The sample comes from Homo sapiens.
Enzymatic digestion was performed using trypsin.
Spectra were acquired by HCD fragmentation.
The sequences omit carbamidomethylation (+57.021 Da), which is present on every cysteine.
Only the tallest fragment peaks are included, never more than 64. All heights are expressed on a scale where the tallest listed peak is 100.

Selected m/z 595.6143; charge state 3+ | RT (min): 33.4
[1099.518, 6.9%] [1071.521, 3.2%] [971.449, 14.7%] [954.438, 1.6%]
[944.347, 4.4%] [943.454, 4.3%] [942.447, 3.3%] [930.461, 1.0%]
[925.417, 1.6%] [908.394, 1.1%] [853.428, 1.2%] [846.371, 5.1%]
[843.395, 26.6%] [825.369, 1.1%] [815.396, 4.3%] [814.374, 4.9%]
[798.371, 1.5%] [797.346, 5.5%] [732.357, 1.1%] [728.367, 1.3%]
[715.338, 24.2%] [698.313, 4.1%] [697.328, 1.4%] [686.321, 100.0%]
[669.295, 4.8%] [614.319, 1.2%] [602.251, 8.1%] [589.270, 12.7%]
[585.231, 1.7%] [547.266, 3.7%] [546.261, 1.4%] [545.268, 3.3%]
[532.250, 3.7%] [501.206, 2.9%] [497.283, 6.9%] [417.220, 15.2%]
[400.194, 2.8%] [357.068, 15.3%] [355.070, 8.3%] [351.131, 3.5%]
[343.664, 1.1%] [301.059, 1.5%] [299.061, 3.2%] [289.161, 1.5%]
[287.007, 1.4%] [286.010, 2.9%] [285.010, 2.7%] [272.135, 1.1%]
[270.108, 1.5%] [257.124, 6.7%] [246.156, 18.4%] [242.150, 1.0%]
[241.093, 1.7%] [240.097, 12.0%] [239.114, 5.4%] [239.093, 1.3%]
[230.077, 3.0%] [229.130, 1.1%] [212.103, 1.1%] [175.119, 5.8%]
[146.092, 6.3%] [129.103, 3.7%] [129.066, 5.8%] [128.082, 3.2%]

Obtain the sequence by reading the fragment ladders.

The precursor has m/z 595.6143 and charge 3+, which gives a neutral mass of 1783.821 Da.

y series from the C-terminal end, starting value H2O + H+ (19.018):
y1 175.119: +156.101 = R
y2 289.161: +114.042 = N
y3 417.220: +128.059 = Q
y4 532.250: +115.030 = D
y5 589.270: +57.020 = G
y6 686.321: +97.051 = P
y7 814.374: +128.053 = Q
y8 942.447: +128.073 = Q
Intact peptide (MH+) less the final y ion: 842.38 = an open gap

Reading from the N-terminal end, the b series starts at a proton (1.007):
b2 230.077: +229.070 = tentatively D + N, order unknown
b4 501.206: +271.129 = tentatively D + R, order unknown
b5 602.251: +101.045 = T
b6 715.338: +113.087 = L/I
b7 843.395: +128.057 = Q
b8 971.449: +128.054 = Q
b9 1099.518: +128.069 = Q

What the steps support is [gap 229.070][gap 271.129]TLQQQPGDQNR; they leave the rest open. Leu and Ile weigh the same, so both are written L.

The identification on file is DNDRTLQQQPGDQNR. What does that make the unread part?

- DN: calculated 229.070, observed 229.070
- DR: calculated 271.128, observed 271.129
Its calculated mass is 1783.820 Da, and the precursor gives 1783.821.

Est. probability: 99%
Fragment matches: 175.119: y1, 289.161: y2, 417.220: y3, 532.250: y4, 589.270: y5, 686.321: y6, 343.664: y6++, 814.374: y7, 942.447: y8, 230.077: b2, 501.206: b4, 602.251: b5, 715.338: b6, 843.395: b7, 971.449: b8, 1099.518: b9, 272.135: y2-NH3, 400.194: y3-NH3, 669.295: y6-NH3, 797.346: y7-NH3, 925.417: y8-NH3, 585.231: b5-NH3, 697.328: b6-H2O, 698.313: b6-NH3, 954.438: b8-NH3, 815.396: a7, 943.454: a8, 1071.521: a9, 229.130: int. QQ-CO, 242.150: int. LQ, 257.124: int. QQ, 270.108: int. PGD